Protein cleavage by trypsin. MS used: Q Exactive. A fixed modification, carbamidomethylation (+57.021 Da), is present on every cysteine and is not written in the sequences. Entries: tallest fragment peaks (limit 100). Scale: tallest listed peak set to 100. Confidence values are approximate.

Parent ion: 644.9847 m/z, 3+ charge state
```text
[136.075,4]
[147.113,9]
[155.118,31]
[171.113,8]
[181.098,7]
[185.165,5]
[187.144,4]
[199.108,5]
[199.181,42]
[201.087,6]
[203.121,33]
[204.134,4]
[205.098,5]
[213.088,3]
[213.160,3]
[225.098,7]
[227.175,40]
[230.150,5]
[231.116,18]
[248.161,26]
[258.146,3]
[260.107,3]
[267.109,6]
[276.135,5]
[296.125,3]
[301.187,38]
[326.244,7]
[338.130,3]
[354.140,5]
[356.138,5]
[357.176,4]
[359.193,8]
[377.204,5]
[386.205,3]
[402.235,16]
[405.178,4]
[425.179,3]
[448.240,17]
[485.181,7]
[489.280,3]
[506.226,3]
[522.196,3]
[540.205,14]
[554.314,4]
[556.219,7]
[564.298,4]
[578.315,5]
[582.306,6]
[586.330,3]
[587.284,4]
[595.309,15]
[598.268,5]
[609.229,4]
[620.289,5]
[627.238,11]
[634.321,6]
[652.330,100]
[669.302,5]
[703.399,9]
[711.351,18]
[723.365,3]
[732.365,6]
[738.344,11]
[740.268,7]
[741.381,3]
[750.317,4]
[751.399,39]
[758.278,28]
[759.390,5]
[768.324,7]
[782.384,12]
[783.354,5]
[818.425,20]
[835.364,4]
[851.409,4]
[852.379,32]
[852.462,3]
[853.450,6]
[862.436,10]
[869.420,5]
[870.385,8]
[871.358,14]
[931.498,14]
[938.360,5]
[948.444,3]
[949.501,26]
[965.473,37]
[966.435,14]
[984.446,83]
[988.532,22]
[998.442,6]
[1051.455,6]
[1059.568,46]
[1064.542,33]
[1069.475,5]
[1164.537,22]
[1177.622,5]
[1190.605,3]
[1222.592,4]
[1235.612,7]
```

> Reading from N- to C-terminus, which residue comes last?
Lysine, written K.

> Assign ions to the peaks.
y1 147.113, internal PT-CO 171.113, internal PT-H2O 181.098, internal PT 199.108, a2 199.181, internal EA 201.087, internal GF 205.098, internal DP 213.088, internal SH 225.098, b2 227.175, y2-H2O 230.150, y2 248.161, internal TVG 258.146, internal HE 267.109, internal GFA 276.135, internal MSH-H2O 338.130, internal SHE 354.140, internal MSH 356.138, y3-H2O 359.193, y3 377.204, internal GFAE 405.178, internal SHEA 425.179, y4 448.240, internal MSHE 485.181, a5 554.314, b5-H2O 564.298, b5 582.306, y5 595.309, y6-H2O 634.321, y6 652.330, b6 711.351, y7 751.399, b7 782.384, b8-H2O 851.409, b8 869.420, y9-H2O 931.498, y9 949.501, b9-H2O 966.435, b9 984.446, b11-H2O 1164.537, y12 1222.592

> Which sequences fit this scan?
- ILMSHEASDPTVGFAETK 99%
Probable second peptide in the scan: VMAGLDSTITPGK, 2+, precursor 645.34. Ions: y2 204.134, b2 231.116, y3 301.187, y4 402.235, b6 587.284, y7 703.399, y8 818.425, y10 988.532, y11 1059.568, y12 1190.605